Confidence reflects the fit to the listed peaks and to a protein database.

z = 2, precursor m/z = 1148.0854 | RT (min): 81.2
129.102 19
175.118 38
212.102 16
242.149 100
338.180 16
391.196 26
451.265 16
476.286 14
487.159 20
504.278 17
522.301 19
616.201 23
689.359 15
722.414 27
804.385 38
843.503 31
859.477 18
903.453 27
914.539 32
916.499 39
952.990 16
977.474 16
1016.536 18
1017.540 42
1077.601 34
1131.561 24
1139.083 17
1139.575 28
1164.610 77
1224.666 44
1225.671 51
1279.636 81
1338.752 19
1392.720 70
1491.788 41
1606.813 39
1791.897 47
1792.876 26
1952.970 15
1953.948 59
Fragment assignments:
175.118 → y1
338.180 → y2
391.196 → b3
451.265 → y3
476.286 → a4
504.278 → b4
522.301 → y4
689.359 → b6
722.414 → y6
804.385 → b7
859.477 → y7
903.453 → b8
916.499 → y8
952.990 → y17++
1016.536 → b9
1017.540 → y9
1131.561 → b10
1139.083 → parent-H2O++
1139.575 → parent-NH3++
1164.610 → y10
1279.636 → y11
1392.720 → y12
1491.788 → y13
1606.813 → y14
1791.897 → y16
First choice: KFDLGQDVIDFTGHSLALYR (confidence 0.99)
Molecular formula: C105H159N27O31; Precursor error: -5.8 ppm; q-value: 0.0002; Species: Mus musculus; Neutral mass: 2294.156 Da; Stretches of unproven order: K1-D3, G5-Q6, S15-L16

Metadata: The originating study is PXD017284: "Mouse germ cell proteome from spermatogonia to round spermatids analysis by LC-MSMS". The sample analysed here came from Mus musculus. Experimental condition: material: male germ cells; fraction: fraction 4. Digestion: trypsin. Instrument = Q Exactive HF; fragmentation = HCD.